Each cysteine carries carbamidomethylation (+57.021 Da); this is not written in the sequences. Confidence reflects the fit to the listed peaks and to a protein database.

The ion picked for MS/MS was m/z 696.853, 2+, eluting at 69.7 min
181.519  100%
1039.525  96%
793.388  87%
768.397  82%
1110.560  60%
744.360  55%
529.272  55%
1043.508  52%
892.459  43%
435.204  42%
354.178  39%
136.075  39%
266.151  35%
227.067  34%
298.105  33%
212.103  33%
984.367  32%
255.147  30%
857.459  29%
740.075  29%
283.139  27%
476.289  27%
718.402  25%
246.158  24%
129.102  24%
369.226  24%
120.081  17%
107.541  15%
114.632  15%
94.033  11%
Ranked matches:
1. GGPAAFVSSLACQK - 90%
Formula: C60H97N17O19S | Monoisotopic mass: 1391.6867 Da | Intensity explained: 41% | Cleavages seen: 6 of 13 | From protein: Thrombospondin type 1 domain-containing protein (TGRH88_065850, A0A7J6JXE5) | Protein positions: 1113-1126
Assignments: 120.08 immonium F, 129.10 y(1)-H2O, 212.10 b(3), 255.15 a(4), 283.14 b(4), 354.18 b(5), 435.20 y(3), 793.39 y(7), 892.46 y(8), 1039.53 y(9), 1110.56 y(10)

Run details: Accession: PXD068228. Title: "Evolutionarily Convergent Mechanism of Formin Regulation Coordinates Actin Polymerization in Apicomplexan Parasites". Organism(s): Toxoplasma gondii ME49. Proteins were cut into peptides with trypsin. Run on Orbitrap Eclipse.